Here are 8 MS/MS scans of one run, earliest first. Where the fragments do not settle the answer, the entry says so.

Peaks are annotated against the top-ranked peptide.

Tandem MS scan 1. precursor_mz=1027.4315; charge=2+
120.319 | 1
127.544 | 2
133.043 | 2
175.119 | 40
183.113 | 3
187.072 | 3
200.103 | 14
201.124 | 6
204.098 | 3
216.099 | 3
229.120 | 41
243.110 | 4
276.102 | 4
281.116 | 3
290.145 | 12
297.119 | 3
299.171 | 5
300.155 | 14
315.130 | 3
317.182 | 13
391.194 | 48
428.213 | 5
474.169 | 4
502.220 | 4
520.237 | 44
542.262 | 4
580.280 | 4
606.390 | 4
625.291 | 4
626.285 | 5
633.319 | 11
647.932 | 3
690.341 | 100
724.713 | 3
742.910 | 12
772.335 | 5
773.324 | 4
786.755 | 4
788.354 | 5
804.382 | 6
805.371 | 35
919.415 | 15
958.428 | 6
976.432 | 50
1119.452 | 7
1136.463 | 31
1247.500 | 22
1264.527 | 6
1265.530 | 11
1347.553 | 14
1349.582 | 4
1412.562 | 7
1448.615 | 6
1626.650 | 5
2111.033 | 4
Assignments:
175.119 → y1
290.145 → y2
391.194 → y3
520.237 → y4
633.319 → y5
690.341 → y6
805.371 → y7
919.415 → y8
976.432 → y9
1136.463 → y10
1264.527 → y11
1626.650 → y14
229.120 → b2
300.155 → b3
428.213 → b4
542.262 → b5
502.220 → y4-H2O
788.354 → y7-NH3
958.428 → y9-H2O
1119.452 → y10-NH3
1247.500 → y11-NH3
1347.553 → y12-CH4SO
1448.615 → y13-CH4SO
625.291 → b6-H2O
626.285 → b6-NH3
772.335 → b7-H2O
773.324 → b7-NH3
201.124 → a2
187.072 → internal DA
200.103 → internal AQ
216.099 → internal NT
243.110 → internal QN
276.102 → internal M(ox)Q
315.130 → internal DAQ
133.043 → imm. C(cam)
Call: LDAQNTM(ox)QC(cam)GNN(deam)GLETDR (high)
Error: +0.4 ppm

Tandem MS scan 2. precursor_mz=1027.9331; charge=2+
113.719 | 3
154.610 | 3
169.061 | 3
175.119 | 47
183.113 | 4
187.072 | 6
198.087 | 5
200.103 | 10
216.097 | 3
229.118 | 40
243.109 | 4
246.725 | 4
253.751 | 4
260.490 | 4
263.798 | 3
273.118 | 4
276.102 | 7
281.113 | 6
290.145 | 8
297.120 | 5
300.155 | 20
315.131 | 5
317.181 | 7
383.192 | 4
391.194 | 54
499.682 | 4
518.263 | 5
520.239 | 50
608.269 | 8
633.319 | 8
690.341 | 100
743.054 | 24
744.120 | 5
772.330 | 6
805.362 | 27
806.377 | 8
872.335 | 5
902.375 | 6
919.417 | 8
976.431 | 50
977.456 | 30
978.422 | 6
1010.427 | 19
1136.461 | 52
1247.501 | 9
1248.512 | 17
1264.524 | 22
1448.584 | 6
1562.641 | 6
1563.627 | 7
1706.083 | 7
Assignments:
175.119 → y1
290.145 → y2
391.194 → y3
520.239 → y4
633.319 → y5
690.341 → y6
805.362 → y7
919.417 → y8
976.431 → y9
1136.461 → y10
1264.524 → y11
229.118 → b2
300.155 → b3
273.118 → y2-NH3
902.375 → y8-NH3
1247.501 → y11-NH3
1562.641 → y14-CH4SO
772.330 → b7-H2O
187.072 → internal DA
198.087 → internal NT-H2O
200.103 → internal AQ
216.097 → internal NT
243.109 → internal QN
276.102 → internal M(ox)Q
315.131 → internal DAQ
1248.512 → y11-NH3 isotope
Call: LDAQNTM(ox)QC(cam)GNN(deam)GLETDR with an M+1 precursor (fairly high)

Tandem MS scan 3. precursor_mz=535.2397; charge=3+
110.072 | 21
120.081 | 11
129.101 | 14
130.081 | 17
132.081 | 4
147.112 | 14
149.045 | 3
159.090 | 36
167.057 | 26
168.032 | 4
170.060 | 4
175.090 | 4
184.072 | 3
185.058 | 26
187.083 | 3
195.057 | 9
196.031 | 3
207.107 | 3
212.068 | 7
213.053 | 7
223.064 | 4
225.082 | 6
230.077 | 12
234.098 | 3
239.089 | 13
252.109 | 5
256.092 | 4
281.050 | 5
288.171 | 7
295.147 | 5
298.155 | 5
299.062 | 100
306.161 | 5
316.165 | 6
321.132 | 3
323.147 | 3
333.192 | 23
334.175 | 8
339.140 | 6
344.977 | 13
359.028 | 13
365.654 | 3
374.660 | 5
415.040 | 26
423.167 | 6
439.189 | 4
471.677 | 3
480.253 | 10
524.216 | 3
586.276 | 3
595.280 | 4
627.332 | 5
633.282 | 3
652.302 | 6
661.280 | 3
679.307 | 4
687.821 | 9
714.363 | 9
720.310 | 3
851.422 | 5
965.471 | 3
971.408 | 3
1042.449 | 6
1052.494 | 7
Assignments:
147.112 → y1
333.192 → y2
627.332 → y4
714.363 → y5
851.422 → y6
965.471 → y7
1052.494 → y8
595.280 → y9 2+
652.302 → y11 2+
687.821 → y12 2+
230.077 → b2
129.101 → y1-H2O
316.165 → y2-NH3
586.276 → y9-H2O 2+
679.307 → y12-NH3 2+
212.068 → b2-H2O
213.053 → b2-NH3
252.109 → internal GGH
321.132 → internal HSN-H2O
323.147 → internal AGGH
339.140 → internal HSN
110.072 → imm. H
120.081 → imm. F
159.090 → imm. W
Call: NN(deam)AGGHSNHSFFWK (low); else N(deam)NAGGHSNHSFFWK (low)

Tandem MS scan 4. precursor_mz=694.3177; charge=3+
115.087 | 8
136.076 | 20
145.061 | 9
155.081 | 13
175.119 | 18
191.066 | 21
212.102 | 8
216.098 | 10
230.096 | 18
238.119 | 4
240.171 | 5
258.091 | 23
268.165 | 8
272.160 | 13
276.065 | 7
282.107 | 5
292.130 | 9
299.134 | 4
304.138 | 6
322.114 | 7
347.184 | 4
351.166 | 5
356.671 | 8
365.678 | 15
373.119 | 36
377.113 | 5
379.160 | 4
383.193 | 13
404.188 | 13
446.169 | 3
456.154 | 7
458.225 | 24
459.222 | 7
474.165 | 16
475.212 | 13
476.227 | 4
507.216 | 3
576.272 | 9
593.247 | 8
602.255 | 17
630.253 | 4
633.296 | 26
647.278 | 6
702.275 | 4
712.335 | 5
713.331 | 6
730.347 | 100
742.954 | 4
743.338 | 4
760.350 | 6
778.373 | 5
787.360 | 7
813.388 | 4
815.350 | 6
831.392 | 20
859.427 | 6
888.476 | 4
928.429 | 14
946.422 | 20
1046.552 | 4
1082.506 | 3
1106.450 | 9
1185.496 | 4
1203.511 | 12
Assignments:
175.119 → y1
404.188 → y4
238.119 → y5 2+
576.272 → y6
633.296 → y7
730.347 → y8
365.678 → y8 2+
831.392 → y9
946.422 → y10
1106.450 → y11
1203.511 → y12
602.255 → y12 2+
787.360 → y16 2+
145.061 → b2
216.098 → b3
379.160 → b4
507.216 → b5
778.373 → b8
712.335 → y8-H2O
356.671 → y8-H2O 2+
813.388 → y9-H2O
1185.496 → y12-H2O
593.247 → y12-H2O 2+
647.278 → b7-H2O
859.427 → b9-H2O
351.166 → a4
155.081 → internal PG
230.096 → internal PC(cam)-CO
258.091 → internal PC(cam)
272.160 → internal TGL
276.065 → internal C(cam)D
292.130 → internal YQ
373.119 → internal PC(cam)D
377.113 → internal C(cam)DT
474.165 → internal PC(cam)DT
136.076 → imm. Y
Call: SGAYQTGLVPC(cam)DTPGTAGGDR with an M+1 precursor (high)
Source protein: Ecp2 effector protein-like domain-containing protein (CKM354_001128400, A0A9P3CWS1)

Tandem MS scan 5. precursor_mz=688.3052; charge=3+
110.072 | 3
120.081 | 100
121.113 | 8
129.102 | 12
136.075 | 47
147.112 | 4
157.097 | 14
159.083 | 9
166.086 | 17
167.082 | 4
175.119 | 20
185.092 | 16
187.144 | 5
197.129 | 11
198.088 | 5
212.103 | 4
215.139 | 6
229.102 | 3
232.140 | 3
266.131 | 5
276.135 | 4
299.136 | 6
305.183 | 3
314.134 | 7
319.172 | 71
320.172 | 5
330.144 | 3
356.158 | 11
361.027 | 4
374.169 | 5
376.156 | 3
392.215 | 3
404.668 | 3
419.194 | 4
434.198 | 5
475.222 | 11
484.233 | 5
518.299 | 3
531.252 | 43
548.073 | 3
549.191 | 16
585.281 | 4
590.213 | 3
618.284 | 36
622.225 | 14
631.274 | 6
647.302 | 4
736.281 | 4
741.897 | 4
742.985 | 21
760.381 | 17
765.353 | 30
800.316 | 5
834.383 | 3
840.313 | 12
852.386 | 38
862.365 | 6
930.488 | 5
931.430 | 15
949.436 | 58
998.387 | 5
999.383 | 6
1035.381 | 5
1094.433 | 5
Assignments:
175.119 → y1
319.172 → y3
434.198 → y4
531.252 → y5
266.131 → y5 2+
618.284 → y6
765.353 → y7
852.386 → y8
949.436 → y9
475.222 → y9 2+
215.139 → b2
931.430 → y9-H2O
197.129 → b2-H2O
631.274 → b6-H2O
187.144 → a2
157.097 → internal PS-CO
167.082 → internal PS-H2O
185.092 → internal PS
419.194 → internal PSFS
120.081 → imm. F
Call: LTEGTM(ox)SDNFPSFSPDGSR with an M+2 precursor (high)

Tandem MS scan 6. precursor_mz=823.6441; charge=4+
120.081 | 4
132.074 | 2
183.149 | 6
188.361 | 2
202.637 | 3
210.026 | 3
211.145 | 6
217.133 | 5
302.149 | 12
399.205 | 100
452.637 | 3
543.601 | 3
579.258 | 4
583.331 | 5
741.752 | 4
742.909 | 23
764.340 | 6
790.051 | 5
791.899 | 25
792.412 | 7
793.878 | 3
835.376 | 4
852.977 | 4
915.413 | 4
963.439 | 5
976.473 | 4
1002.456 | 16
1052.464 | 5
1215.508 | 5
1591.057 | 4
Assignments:
583.331 → y5
915.413 → y8
1052.464 → y9
1002.456 → y17 2+
579.258 → b6
764.340 → b8
835.376 → b9
963.439 → b10
120.081 → imm. F
Call: AAFM(ox)AAQGAQPLIPFDTLNTYHGC(cam)DHVATR with an M+2 precursor (fairly high)

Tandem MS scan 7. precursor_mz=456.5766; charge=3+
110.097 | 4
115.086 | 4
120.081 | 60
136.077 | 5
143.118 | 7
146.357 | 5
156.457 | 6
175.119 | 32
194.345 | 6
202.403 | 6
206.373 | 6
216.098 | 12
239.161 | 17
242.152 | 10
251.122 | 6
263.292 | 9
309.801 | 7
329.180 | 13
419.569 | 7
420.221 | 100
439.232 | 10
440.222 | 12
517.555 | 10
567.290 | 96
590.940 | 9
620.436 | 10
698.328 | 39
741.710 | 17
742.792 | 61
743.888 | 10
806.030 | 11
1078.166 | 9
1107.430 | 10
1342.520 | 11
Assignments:
175.119 → y1
420.221 → y4
567.290 → y5
698.328 → y6
216.098 → b2
329.180 → b3
439.232 → b5-H2O
242.152 → internal LAG
120.081 → imm. F
Call: TNLAGIVMFGSTR with an M+1 precursor (high)

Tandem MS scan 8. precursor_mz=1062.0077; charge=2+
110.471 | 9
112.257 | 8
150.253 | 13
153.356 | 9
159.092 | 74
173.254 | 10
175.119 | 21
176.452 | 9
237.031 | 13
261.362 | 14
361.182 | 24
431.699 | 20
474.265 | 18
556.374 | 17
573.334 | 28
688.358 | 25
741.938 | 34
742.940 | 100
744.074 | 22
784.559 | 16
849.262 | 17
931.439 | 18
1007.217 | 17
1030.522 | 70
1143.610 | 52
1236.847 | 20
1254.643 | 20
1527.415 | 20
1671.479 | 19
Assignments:
175.119 → y1
361.182 → y3
474.265 → y4
573.334 → y5
688.358 → y6
931.439 → y8
1030.522 → y9
1143.610 → y10
1254.643 → y11-NH3
159.092 → imm. W
Call: FDWNTWQLVQDDVLGER with an M+2 precursor (high)

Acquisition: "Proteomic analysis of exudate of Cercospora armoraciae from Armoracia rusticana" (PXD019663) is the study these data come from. Sample origin: Cercospora armoraciae. This study characterises the proteins in droplet exudate produced by the horseradish leaf spot pathogen Cercospora armoraciae grown on potato dextrose agar, to explore the exudate's possible role in virulence. A single pooled exudate sample was analysed by shotgun proteomics, with no comparison groups. Exudate collected after 20 days on PDA; cold acetone precipitation, urea/SDS solubilisation, DTT/iodoacetamide, filter-aided trypsin digestion; nano-LC C18 120 min gradient on Q Exactive, data-dependent HCD MS/MS, label-free. Sample conditions: material: hyphal exudate droplets; medium: potato dextrose agar; time: 20 days growth. Digested with trypsin. Spectra from Orbitrap Fusion Lumos.